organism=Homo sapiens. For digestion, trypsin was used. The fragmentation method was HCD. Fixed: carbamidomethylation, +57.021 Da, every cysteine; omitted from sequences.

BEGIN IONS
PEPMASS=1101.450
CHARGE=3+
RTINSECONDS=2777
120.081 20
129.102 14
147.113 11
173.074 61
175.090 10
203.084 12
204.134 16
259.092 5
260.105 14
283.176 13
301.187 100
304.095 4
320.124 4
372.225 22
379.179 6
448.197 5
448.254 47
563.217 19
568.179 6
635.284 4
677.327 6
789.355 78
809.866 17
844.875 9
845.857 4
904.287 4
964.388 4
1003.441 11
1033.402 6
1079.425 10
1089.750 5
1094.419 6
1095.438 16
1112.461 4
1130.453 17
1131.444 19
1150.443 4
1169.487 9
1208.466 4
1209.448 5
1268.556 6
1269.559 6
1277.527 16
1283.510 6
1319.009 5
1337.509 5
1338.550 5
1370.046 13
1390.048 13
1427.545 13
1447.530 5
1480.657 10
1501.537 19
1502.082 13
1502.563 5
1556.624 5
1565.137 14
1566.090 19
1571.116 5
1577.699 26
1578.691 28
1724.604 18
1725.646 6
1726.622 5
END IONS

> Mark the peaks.
F immonium = 120.081, y1-H2O = 129.102, y1 = 147.113, y2 = 204.134, int EE = 259.092, y3-H2O = 283.176, y3 = 301.187, int GFD = 320.124, y4 = 448.254, y6 = 677.327, y13++ = 789.355, y14-H2O++ = 844.875, y8 = 1003.441, p-H2O+++ = 1095.438, b20++ = 1150.443, y19++ = 1169.487, b11 = 1209.448, y10 = 1268.556, y10 13C = 1269.559, y23++ = 1370.046, y24++ = 1427.545, y12 = 1480.657, y27-NH3++ = 1556.624, y27++ = 1565.137, y13 = 1577.699, y13 13C = 1578.691, b15 = 1725.646

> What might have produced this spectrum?
[Acetyl]-MAGFDGSAWDEEEEEPPDHQYYNDFPGK [0.90]

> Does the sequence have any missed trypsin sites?
Zero missed sites.

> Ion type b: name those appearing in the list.
b11, b15 and b20.